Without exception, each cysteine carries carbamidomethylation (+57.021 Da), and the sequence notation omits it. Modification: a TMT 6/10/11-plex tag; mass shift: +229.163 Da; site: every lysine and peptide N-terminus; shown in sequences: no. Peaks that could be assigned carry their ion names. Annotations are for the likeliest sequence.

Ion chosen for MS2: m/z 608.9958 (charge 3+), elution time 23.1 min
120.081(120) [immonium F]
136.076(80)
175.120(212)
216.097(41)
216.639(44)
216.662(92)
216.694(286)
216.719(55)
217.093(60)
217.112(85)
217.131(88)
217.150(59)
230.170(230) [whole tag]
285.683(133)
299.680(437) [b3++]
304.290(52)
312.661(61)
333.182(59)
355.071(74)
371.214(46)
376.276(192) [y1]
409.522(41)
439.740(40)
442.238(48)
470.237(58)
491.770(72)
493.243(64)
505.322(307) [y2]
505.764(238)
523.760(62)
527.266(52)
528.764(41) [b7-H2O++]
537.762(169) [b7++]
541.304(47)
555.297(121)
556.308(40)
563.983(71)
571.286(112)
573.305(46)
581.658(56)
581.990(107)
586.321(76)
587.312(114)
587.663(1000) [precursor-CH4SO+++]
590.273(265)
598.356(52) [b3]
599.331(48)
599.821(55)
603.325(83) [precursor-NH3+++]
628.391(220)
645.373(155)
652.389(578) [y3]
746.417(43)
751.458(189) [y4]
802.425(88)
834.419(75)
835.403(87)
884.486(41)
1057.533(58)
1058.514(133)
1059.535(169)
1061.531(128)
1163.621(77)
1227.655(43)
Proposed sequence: RPDM(ox)NSQVFEK
Match probability: 99%
Could also be: -
PTMs: oxidation on M4 | Elemental formula: C73[13C]8H131N19[15N]2O24S | Mass error: +2.7 ppm | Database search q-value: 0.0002 | Observed mass: 1823.966 Da

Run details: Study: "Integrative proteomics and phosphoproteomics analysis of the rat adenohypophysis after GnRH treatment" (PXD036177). Organism of origin: Rattus norvegicus. Sample conditions: material: adenohypophysis; multiplexed conditions: negative control and GnRH (gonadorelin) treated. Cleavage enzyme: trypsin. The peptide ions were fragmented by HCD; the mass spectrometer was Q Exactive HF.